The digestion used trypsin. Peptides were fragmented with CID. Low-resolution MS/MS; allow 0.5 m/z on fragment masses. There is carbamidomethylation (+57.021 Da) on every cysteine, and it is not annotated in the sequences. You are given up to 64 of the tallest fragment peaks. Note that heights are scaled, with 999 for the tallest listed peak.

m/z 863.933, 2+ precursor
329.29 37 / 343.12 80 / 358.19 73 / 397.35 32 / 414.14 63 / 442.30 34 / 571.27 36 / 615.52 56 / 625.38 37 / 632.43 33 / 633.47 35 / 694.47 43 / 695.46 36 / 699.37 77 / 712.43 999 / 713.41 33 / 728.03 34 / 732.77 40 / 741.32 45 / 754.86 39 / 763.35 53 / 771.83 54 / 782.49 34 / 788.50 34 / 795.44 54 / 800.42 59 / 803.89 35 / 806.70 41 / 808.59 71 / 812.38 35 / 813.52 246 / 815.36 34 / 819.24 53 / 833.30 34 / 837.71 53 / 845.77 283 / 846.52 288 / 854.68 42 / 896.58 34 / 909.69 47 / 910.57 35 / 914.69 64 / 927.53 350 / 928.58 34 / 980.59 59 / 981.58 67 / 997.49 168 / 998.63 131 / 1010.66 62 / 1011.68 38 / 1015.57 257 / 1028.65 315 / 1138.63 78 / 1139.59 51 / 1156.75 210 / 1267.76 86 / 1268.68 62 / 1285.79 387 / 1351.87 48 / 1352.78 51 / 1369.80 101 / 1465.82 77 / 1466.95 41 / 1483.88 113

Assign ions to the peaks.
358.19 = y3 +NPK | 615.52 = y6 +GSL | 712.43 = y7 +P | 813.52 = y8 +T | 927.53 = y9 +N | 1028.65 = y10 +T | 1156.75 = y11 +Q | 1285.79 = y12 +E | 343.12 = b3 +LND | 442.30 = b4 +V | 571.27 = b5 +E | 699.37 = b6 +Q | 800.42 = b7 +T | 914.69 = b8 +N | 1015.57 = b9 +T | 1369.80 = b13 | 1483.88 = b14 +N | 694.47 = y7-H2O | 795.44 = y8-H2O | 909.69 = y9-H2O | 1010.66 = y10-H2O | 1138.63 = y11-H2O | 1267.76 = y12-H2O | 782.49 = b7-H2O | 896.58 = b8-H2O | 997.49 = b9-H2O | 1351.87 = b13-H2O | 1352.78 = b13-NH3 | 1465.82 = b14-H2O | 713.41 = y7 iso1 | 928.58 = y9 iso1 | 1466.95 = b14-H2O iso1

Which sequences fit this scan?
LNDVEQTNTPGSLNPK
P(correct): 99%

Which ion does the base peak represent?
Peak at m/z 712.43, assigned y7: the last 7 residues (PGSLNPK), charge 1+.

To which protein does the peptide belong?
Iron-sulfur cluster repair protein ScdA (scdA, A6QDN3), residues 56 to 71.

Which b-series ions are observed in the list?
b3, b4, b5, b6, b7, b8, b9, b13 and b14.